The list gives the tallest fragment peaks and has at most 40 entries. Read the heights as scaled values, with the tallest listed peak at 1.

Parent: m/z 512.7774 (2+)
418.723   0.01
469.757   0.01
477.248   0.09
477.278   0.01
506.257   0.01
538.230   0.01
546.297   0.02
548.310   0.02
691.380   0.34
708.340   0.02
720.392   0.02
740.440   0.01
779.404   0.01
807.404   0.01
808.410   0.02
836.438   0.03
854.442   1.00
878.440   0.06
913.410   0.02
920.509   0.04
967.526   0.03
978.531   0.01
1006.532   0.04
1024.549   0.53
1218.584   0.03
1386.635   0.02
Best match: GLYK(hib)C(cam)VAK
Probability correct: 90%
Could also be: none
Modified residues: hydroxyisobutyrylation on K4 and carbamidomethylation on C5; Calculated monoisotopic mass: 1023.5423 Da; Precursor error: -2.0 ppm; Bond coverage: 7 of 7; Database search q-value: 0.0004; Stretches of unproven order: none
What each peak is:
477.25	y4
538.23	YK(hib)C(cam) internal
548.31	b4
691.38	y5
708.34	b5
807.40	b6
854.44	y6
878.44	b7
967.53	y7
1024.55	precursor

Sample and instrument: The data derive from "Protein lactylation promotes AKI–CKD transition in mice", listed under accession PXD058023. In terms of species, the sample is from Mus musculus. Experimental condition: material: kidney. Digestion: trypsin. Instrument for these spectra: timsTOF Pro. Peaks come from MaxQuant's processed lists, in which most multiply charged fragments are given as 1+.